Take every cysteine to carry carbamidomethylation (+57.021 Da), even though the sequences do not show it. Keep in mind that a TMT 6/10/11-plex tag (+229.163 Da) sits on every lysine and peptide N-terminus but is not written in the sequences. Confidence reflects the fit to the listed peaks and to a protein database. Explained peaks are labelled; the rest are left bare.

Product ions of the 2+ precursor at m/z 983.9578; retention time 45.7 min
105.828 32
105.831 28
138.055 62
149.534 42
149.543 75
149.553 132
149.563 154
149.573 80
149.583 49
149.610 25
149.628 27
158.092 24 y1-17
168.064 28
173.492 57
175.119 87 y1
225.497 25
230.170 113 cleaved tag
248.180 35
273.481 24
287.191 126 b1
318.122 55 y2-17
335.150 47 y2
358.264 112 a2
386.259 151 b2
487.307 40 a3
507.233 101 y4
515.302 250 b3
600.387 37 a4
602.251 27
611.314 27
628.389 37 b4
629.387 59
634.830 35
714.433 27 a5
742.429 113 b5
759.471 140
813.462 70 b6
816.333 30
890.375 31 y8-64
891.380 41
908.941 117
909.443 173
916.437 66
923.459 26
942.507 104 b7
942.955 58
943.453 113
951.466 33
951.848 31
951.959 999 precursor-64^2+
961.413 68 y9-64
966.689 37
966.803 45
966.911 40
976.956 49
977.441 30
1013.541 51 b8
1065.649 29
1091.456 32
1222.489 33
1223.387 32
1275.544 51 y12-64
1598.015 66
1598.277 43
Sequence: GVEINAEAGNM[+15.9949]EATCR (confidence 0.99)
Chemical formula: C75[13C]4H132N23[15N]O30S2; Theoretical neutral mass: 1965.9087 Da; Explained intensity: 54%; Cleavages seen: 11 of 15; Precursor neutral mass: 1965.901 Da; Order not fixed by the main ion series: G9-E12, A13-T14

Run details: Sample origin: Sus scrofa domesticus. The digest was prepared with trypsin. Precursors were fragmented using HCD; instrument: Orbitrap Fusion.